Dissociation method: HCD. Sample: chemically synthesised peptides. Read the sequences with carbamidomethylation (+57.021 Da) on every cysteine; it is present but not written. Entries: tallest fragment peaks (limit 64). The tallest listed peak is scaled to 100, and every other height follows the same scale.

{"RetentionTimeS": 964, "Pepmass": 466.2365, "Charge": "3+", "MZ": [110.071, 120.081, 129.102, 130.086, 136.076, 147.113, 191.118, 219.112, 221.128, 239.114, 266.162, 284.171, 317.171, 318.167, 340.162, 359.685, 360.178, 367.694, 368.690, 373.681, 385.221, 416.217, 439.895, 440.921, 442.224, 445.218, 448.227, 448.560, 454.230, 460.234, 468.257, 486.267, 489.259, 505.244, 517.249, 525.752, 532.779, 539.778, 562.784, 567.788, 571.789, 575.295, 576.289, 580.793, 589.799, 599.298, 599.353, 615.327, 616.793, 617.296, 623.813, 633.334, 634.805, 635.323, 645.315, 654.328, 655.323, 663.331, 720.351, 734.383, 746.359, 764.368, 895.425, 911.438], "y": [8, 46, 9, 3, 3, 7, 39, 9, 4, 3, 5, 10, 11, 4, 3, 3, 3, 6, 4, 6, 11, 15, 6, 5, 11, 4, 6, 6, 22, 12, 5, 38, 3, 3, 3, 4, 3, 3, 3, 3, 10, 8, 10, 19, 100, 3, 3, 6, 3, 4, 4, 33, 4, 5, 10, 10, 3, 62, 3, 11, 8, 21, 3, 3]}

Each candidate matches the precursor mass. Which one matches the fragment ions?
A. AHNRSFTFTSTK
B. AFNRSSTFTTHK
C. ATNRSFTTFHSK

AFNRSSTFTTHK, listed as B.

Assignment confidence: almost certain, 99%
Annotation:
ion	m/z
immonium H	110.071
immonium F	120.081
y1-H2O	129.102
y1-NH3	130.086
y1	147.113
a2	191.118
b2	219.112
int TH	239.114
y2-H2O	266.162
y2	284.171
y5 2+	317.171
int TTH	340.162
y6 2+	367.694
b7-H2O 2+	373.681
y3	385.221
int NRSS	445.218
prec-H2O 3+	460.234
y4-H2O	468.257
y4	486.267
b4	489.259
y9 2+	532.779
b5	576.289
y10-H2O 2+	580.793
y10 2+	589.799
y5-H2O	615.327
b11-H2O 2+	616.793
b11-H2O 2+ isotope	617.296
y5	633.334
b6-H2O	645.315
y11-H2O 2+	654.328
y6	734.383
b7-H2O	746.359
b7	764.368
b8	911.438